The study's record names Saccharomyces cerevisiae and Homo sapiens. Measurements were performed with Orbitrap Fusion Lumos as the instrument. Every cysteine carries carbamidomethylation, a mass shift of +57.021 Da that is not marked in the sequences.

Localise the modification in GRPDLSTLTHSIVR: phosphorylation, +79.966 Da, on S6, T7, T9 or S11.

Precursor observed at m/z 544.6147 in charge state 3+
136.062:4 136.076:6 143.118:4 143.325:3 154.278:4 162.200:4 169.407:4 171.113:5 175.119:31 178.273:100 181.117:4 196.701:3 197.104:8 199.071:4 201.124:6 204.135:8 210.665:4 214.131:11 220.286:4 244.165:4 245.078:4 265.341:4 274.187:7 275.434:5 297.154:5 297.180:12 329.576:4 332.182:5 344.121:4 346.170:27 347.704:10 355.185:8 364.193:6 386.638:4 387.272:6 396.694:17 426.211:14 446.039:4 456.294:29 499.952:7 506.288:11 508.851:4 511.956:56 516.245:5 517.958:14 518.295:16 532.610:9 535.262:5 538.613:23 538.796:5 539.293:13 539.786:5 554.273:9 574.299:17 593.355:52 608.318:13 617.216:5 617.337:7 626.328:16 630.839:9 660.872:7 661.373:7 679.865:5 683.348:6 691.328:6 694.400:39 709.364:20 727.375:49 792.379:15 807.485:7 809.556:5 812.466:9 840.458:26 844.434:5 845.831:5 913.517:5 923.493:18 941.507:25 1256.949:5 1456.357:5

Modification at S11 explains y5(2+) at 346.170, y4 at 554.273 and b9 at 941.507; modification at T9 does not. The evidence from y5(2+) at 346.170, b7 at 727.375 and b8 at 840.458 fits S11 and not T7. It is S11, and not S6, that fits y5(2+) at 346.170, b7 at 727.375 and b8 at 840.458. The residue carrying it is S11: GRPDLSTLTHS[Phospho]IVR.

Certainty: high, 99%
Peak labels: y1 at 175.119; y2 at 274.187; y3 at 387.272; y4 at 554.273; y5 at 691.328; y5(2+) at 346.170; y6 at 792.379; y6(2+) at 396.694; b2 at 214.131; b4 at 426.211; b5 at 539.293; b6 at 626.328; b7 at 727.375; b7(2+) at 364.193; b8 at 840.458; b9 at 941.507; b10(2+) at 539.786; y4-H3PO4 at 456.294; y5-H3PO4 at 593.355; y5-H3PO4(2+) at 297.180; y6-H3PO4 at 694.400; y6-H3PO4(2+) at 347.704; y7-H3PO4 at 807.485; y12-H3PO4(2+) at 660.872; b2-NH3 at 197.104; b6-H2O at 608.318; b7-H2O at 709.364; b7-H2O(2+) at 355.185; b9-H2O at 923.493; b11-H3PO4(2+) at 574.299; b12-H3PO4(2+) at 630.839; a8 at 812.466; a9 at 913.517; parent-H3PO4(3+) at 511.956; parent-H2O(3+) at 538.613; int. LS at 201.124; y12-H3PO4(2+)+i at 661.373